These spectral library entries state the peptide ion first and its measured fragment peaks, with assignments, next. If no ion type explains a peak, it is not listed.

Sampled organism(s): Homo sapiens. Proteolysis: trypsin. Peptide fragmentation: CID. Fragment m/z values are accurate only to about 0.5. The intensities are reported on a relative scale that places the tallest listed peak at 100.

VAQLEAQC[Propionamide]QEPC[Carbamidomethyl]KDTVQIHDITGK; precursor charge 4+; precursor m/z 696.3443
299.3  8 "b3" | 412.4  6 "b4" | 538.3  11 "y14+++" |
541.3  6 "b5" | 542.3  3 "b5 M+1" | 556.6  10 "y10++" |
612.4  7 "b6" | 682.1  38 "y17+++" | 724.7  32 "y18+++" |
791.4  85 "y20+++" | 806.6  3 "y14++" | 829.1  100 "y21+++" |
870.9  4 "y15++" | 895.4  18 "y23+++"
Chance of being right: 85%